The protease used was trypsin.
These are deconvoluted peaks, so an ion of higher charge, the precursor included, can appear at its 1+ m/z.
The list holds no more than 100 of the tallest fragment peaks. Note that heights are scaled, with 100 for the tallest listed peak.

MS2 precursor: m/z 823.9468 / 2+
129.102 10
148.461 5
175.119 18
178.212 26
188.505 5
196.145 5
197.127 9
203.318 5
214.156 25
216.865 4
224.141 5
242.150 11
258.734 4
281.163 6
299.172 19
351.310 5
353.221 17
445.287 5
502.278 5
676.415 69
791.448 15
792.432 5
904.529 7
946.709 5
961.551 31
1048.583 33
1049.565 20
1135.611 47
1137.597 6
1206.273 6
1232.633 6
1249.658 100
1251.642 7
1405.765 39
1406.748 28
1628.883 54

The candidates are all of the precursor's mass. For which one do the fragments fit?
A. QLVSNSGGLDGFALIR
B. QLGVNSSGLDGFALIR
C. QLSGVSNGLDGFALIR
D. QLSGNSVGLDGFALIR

B - QLGVNSSGLDGFALIR.

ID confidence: 99%
Peak labels: 175.119 is y1; 676.415 is y6; 791.448 is y7; 904.529 is y8; 961.551 is y9; 1048.583 is y10; 1135.611 is y11; 1249.658 is y12; 1405.765 is y14; 242.150 is b2; 299.172 is b3; 1232.633 is y12-NH3; 224.141 is b2-H2O; 281.163 is b3-H2O; 214.156 is a2